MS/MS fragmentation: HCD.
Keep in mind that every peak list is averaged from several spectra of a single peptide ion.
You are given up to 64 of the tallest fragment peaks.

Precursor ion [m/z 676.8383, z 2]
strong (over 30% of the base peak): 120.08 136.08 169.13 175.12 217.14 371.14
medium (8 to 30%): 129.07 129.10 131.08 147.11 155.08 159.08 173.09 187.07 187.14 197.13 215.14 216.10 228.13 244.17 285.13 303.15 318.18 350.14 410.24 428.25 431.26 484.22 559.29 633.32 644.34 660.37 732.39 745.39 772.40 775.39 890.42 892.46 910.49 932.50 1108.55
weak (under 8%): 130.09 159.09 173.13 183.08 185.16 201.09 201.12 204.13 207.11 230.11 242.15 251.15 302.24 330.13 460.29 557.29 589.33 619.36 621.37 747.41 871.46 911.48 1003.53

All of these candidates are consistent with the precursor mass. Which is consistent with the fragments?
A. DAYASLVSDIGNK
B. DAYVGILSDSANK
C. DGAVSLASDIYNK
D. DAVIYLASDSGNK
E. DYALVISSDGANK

Final answer: A, DAYASLVSDIGNK. Matching the b and y ions to the spectrum gives 9 for A, 5 for B, 1 for C, 3 for D and 3 for E.

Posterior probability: 99%
Labelled peaks: y1-H2O = 129.10, y1-NH3 = 130.09, imm Y = 136.08, y1 = 147.11, a2 = 159.08, b2 = 187.07, y3 = 318.18, b3 = 350.14, y4 = 431.26, y6 = 633.32, y7 = 732.39, y9 = 932.50, y10 = 1003.53